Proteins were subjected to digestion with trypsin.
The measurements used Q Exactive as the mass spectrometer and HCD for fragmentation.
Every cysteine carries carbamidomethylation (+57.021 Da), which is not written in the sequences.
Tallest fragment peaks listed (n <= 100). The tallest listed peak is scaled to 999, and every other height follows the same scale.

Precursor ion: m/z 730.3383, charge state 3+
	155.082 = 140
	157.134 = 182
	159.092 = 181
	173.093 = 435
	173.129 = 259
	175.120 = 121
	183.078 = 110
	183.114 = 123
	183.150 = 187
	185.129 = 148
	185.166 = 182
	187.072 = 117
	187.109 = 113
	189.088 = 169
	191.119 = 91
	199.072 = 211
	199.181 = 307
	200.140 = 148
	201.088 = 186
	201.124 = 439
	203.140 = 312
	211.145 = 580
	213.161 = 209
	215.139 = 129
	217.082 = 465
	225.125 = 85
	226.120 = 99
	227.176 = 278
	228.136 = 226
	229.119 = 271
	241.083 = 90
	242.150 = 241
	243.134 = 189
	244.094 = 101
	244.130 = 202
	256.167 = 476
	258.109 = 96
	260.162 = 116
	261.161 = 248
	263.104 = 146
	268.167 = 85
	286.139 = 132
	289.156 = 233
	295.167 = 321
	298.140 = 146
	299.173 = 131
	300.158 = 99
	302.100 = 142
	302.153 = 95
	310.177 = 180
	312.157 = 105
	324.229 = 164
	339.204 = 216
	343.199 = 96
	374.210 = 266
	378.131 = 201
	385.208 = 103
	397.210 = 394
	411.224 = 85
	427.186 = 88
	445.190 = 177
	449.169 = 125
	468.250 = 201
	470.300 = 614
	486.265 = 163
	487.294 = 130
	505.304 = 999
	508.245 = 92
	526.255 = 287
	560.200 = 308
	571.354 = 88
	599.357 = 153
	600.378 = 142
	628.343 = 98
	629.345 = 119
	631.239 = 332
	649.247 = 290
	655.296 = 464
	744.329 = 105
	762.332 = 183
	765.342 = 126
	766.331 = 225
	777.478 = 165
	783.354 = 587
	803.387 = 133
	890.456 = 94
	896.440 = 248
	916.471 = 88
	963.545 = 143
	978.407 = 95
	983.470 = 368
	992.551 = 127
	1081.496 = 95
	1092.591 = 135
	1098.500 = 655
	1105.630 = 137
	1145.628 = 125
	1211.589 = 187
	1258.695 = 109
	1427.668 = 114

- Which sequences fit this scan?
  EAFDDAISELDSLQEESYK (0.99)

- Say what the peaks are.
  - 310.177: y2
- 397.210: y3
- 526.255: y4
- 655.296: y5
- 783.354: y6
- 896.440: y7
- 983.470: y8
- 1098.500: y9
- 1211.589: y10
- 1427.668: y12
- 201.088: b2
- 649.247: b6
- 762.332: b7
- 978.407: b9
- 508.245: y4-H2O
- 765.342: y6-H2O
- 766.331: y6-NH3
- 183.078: b2-H2O
- 560.200: b5-H2O
- 631.239: b6-H2O
- 744.329: b7-H2O
- 173.093: a2
- 300.158: int. DAI
- 302.100: int. DDA
- 378.131: int. FDD
- 449.169: int. AFDD